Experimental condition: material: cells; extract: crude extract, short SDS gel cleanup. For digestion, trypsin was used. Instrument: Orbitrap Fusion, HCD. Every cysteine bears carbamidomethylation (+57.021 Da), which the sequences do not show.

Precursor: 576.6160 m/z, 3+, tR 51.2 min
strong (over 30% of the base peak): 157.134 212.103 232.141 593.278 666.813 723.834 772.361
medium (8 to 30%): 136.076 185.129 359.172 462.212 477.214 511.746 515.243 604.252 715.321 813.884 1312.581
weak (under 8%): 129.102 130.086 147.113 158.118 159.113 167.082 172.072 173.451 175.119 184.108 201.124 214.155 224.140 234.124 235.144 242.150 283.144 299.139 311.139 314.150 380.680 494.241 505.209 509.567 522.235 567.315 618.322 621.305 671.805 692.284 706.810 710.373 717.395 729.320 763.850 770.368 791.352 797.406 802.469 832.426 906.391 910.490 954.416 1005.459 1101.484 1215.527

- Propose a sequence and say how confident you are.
  #1 ALPNFYVYRPCDGR - near certain

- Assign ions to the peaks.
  {"y1": 175.12, "y2": 232.14, "y5": 604.25, "y6 2+": 380.68, "y7 2+": 462.21, "y8 2+": 511.75, "y9 2+": 593.28, "y10 2+": 666.81, "y11 2+": 723.83, "y12 2+": 772.36, "y12 3+": 515.24, "b2": 185.13, "y7-NH3": 906.39, "y8-NH3": 1005.46, "y11-NH3 2+": 715.32, "y12-NH3 2+": 763.85, "a2": 157.13, "internal PN-CO": 184.11, "internal PN": 212.10, "internal FY-CO": 283.14, "internal FY": 311.14, "internal PNF": 359.17, "internal PNFY": 522.24, "internal PNFYV": 621.31, "immonium Y": 136.08}